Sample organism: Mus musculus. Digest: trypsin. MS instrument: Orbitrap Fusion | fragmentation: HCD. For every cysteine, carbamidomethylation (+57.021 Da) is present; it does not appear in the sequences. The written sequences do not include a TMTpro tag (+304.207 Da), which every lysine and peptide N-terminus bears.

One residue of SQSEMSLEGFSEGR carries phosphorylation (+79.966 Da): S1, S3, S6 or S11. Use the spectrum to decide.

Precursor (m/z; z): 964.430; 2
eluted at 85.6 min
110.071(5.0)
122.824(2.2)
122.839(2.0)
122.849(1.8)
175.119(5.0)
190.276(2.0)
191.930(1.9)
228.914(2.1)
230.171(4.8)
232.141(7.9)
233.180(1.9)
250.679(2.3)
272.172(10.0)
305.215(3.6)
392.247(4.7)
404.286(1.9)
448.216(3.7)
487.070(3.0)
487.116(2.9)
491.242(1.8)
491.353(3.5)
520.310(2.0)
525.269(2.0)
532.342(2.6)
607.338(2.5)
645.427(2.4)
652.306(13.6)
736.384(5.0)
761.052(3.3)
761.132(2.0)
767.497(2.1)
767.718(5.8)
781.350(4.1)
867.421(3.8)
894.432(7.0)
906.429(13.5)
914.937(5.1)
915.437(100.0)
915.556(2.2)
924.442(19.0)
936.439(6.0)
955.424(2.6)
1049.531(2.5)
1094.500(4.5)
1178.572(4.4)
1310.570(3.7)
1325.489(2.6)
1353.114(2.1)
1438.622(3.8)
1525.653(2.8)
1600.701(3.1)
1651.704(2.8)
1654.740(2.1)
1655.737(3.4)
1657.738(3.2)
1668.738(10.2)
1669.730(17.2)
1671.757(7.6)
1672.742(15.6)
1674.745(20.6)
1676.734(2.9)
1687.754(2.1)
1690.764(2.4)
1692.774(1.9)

The modification is placed on S6, which gives SQSEMS[+79.9663]LEGFSEGR. Ion evidence (b3+ at 607.338, b4+ at 736.384 and b5+ at 867.421) fits S6, not S3. Modification at S6 explains b1+ at 392.247, b4+ at 736.384 and b5+ at 867.421; modification at S1 does not. ion(s): y6+ at 652.306, y7+ at 781.350 and y8+ at 894.432 | fits: S6 | does not fit: S11.

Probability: 0.99
Peak assignments:
ion	m/z
y1+	175.119
y2+	232.141
cleaved tag	305.215
b1+	392.247
y4+	448.216
b2+	520.310
b3+	607.338
y6+	652.306
b4+	736.384
y7+	781.350
b5+	867.421
y8+	894.432
p-H3PO4++	915.437
b6-H3PO4+	936.439
p-H2O++	955.424
b7-H3PO4+	1049.531
y10-H3PO4+	1094.500
b8-H3PO4+	1178.572
y12-H3PO4+	1310.570
y13-H3PO4+	1438.622